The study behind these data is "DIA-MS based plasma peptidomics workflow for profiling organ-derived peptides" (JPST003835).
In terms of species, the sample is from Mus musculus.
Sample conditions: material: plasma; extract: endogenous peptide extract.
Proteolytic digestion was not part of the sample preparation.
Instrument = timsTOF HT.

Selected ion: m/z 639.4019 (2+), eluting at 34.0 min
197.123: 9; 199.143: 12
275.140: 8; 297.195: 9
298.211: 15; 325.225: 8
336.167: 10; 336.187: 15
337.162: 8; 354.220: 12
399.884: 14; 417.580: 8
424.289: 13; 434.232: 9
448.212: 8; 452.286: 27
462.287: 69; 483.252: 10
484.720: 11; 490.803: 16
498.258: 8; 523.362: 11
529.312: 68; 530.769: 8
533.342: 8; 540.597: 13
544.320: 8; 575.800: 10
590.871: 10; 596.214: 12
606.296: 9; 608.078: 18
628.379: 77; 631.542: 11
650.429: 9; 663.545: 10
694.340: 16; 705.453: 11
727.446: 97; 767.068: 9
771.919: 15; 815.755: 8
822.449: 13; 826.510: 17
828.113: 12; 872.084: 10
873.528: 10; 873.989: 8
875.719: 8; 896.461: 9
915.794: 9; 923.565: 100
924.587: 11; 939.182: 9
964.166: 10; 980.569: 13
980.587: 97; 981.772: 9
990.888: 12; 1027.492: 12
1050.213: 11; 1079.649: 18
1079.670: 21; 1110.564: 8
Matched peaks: 199.14 -> b2 | 298.21 -> b3 | 424.29 -> a5 | 452.29 -> b5 | 462.29 -> y9 2+ | 490.80 -> y10 2+ | 529.31 -> y5 | 533.34 -> b6-H2O | 628.38 -> y6 | 650.43 -> b7 | 727.45 -> y7 | 826.51 -> y8 | 923.57 -> y9 | 980.59 -> y10 | 1079.65 -> y11
Top candidate: VVVGPVVVPRGLS, firm, 99%
Formula: C59H104N16O15 | Calculated mass: 1276.7867 Da | Explained intensity: 55%